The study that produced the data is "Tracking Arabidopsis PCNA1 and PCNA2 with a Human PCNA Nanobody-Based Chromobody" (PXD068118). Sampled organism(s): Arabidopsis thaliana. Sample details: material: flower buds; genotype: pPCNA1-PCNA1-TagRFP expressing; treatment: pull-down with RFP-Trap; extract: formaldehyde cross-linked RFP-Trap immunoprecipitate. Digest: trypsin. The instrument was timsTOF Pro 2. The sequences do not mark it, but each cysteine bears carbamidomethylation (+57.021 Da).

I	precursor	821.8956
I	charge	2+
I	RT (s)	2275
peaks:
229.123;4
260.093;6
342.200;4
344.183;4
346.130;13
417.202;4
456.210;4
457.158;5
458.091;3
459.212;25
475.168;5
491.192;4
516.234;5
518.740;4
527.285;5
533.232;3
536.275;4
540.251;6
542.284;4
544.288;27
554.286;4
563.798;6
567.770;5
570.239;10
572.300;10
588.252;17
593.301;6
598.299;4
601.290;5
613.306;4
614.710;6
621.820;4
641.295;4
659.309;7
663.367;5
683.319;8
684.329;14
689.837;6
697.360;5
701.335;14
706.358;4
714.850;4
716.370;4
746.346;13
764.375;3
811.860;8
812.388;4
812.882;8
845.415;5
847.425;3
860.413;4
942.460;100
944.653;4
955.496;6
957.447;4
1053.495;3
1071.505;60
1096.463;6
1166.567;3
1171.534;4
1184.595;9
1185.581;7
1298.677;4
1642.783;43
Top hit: TEDLLEPVSDSANPR (confident, 99%)
Formula: C68H111N19O28
Monoisotopic mass: 1641.7846 Da
Error: -4.8 ppm
Matched intensity: 53%
Bonds covered: 8 of 14
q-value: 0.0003
Order not fixed by the main ion series: T1-D3, S11-R15
Fragment matches: y5 at 544.29, y6 at 659.31, y7 at 746.35, y8 at 845.42, y9 at 942.46, y10 at 1071.51, y11 at 1184.60, b3 at 346.13, b4 at 459.21, b5 at 572.30, b6 at 701.34, y6-H2O at 641.30, y10-H2O at 1053.50, y11-H2O at 1166.57, b5-H2O at 554.29, b6-H2O at 683.32, precursor-H2O++ at 812.88